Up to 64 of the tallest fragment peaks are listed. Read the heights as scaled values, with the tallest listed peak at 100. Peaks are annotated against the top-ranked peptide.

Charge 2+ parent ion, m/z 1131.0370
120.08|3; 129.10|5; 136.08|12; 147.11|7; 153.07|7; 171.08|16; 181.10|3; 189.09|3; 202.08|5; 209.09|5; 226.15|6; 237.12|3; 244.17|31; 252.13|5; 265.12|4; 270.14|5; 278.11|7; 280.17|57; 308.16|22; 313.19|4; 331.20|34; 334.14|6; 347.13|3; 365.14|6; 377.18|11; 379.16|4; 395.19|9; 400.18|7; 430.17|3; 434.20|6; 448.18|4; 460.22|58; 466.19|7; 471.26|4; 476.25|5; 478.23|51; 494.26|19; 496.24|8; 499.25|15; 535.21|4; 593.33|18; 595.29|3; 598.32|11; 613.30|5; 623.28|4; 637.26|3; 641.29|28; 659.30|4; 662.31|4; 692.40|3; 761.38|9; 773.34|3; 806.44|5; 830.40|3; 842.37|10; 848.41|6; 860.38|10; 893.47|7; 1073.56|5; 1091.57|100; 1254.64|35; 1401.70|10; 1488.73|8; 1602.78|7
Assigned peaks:
ion	m/z
y1 +K	147.11
y2 +P	244.17
y3 +S	331.20
y4 +Y	494.26
y5 +V	593.33
y6 +V	692.40
y7 +N	806.44
y8 +S	893.47
y10 +PT	1091.57
y11 +Y	1254.64
y12 +F	1401.70
y13 +S	1488.73
y14 +N	1602.78
b2 +(-17.03)-QP	209.09
b3 +V	308.16
b4 +S	395.19
b5 +T	496.24
b6 +Y	659.30
b7 +N	773.34
b8 +S	860.38
y1-H2O	129.10
y2-H2O	226.15
y3-H2O	313.19
y4-H2O	476.25
y10-H2O	1073.56
b4-H2O	377.18
b5-H2O	478.23
b6-H2O	641.29
b8-H2O	842.37
a2	181.10
a3	280.17
ST-H2O internal	171.08
ST internal	189.09
NS internal	202.08
TY-CO internal	237.12
TY internal	265.12
YN internal	278.11
YNS-H2O internal	347.13
YNS internal	365.14
TYN internal	379.16
PTSN internal	400.18
STYN internal	466.19
PTSNV internal	499.25
PTSNVV internal	598.32
PVSTYN internal	662.31
Imm-F	120.08
Imm-Y	136.08
Proposed peptide: (-17.03)-QPVSTYNSFYPTSNVVYSPK 99%
Modified residues: cyclisation to pyroglutamate on the N-terminus; Calculated mass: 2260.0688 Da; Share of listed intensity explained: 82%; Backbone bonds with an ion: 17 of 19; Protein's organism: Mus musculus; Measured neutral mass: 2260.059 Da; Order taken from the database: Q1-P2, P11-T12

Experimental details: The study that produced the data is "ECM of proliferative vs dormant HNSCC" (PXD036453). Species in the dataset: Homo sapiens and Mus musculus. Sample conditions: strain: HEp3; material: tumor xenograft; health: head and neck squamous cell carcinoma; tumor state: dormant; extract: decellularized ECM-enriched insoluble fraction. Proteins were cut into peptides with trypsin. The mass spectrometer used for acquisition was LTQ Orbitrap Velos.